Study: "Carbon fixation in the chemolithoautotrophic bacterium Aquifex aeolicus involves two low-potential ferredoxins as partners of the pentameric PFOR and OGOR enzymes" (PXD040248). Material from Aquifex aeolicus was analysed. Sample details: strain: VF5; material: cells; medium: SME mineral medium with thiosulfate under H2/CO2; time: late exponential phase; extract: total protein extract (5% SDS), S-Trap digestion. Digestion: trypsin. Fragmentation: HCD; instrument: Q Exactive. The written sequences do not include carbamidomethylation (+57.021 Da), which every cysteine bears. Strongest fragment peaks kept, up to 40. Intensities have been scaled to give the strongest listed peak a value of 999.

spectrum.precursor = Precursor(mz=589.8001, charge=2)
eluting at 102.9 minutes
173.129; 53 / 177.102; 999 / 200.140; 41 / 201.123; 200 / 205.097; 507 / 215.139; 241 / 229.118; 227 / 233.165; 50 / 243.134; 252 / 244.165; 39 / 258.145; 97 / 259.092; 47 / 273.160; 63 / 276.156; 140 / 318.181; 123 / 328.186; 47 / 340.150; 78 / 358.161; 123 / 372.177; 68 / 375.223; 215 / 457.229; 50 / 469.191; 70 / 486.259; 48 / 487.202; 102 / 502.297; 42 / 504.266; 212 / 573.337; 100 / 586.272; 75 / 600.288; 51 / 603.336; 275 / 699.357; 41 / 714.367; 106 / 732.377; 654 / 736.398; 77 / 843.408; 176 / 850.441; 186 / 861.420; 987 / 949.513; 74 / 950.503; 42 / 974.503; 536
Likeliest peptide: GFLEEVEVEK
Certainty: confident, 99%
Lower-ranked matches: none close
Molecular formula: C53H83N11O19
Backbone bonds with an ion: 7 of 9
From protein: DUF505 domain-containing protein (aq_752, O66955)
Precursor neutral mass: 1177.586 Da
Fragment matches: 177.102 = a2 | 205.097 = b2 | 215.139 = internal-LE-CO | 243.134 = internal-LE | 258.145 = y2-H2O | 259.092 = internal-EE | 276.156 = y2 | 318.181 = b3 | 340.150 = internal-EEV-H2O | 358.161 = internal-EEV | 372.177 = internal-LEE | 375.223 = y3 | 457.229 = internal-EVEV | 486.259 = y4-H2O | 487.202 = internal-EEVE | 504.266 = y4 | 603.336 = y5 | 714.367 = y6-H2O | 732.377 = y6 | 843.408 = y7-H2O | 861.420 = y7 | 974.503 = y8
Likely also present: DLVNYAVEVR/2 at m/z 589.31, with 229.118 = b2 | 328.186 = b3 | 502.297 = y4 | 573.337 = y5 | 736.398 = y6 | 850.441 = y7 | 949.513 = y8